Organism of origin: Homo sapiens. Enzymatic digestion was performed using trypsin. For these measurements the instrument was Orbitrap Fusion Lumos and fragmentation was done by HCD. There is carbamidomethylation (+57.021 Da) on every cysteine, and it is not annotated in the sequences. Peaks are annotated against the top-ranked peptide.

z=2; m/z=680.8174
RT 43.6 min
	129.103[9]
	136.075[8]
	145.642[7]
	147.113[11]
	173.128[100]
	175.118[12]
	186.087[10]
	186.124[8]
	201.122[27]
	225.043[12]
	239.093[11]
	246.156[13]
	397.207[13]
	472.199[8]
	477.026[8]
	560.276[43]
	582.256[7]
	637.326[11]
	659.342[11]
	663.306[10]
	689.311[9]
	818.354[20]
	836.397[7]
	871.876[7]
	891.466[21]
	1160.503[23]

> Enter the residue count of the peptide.
Its length is 11 residues.

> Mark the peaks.
| m/z | ion |
|---|---|
| 129.103 | y1-H2O |
| 136.075 | Imm-Y |
| 147.113 | y1 |
| 173.128 | a2 |
| 201.122 | b2 |
| 397.207 | y3 |
| 472.199 | internal ENVE |
| 560.276 | y4 |
| 689.311 | y5 |
| 818.354 | y6 |
| 1160.503 | y9 |

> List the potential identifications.
* TVENVEEYSYK, probability 99%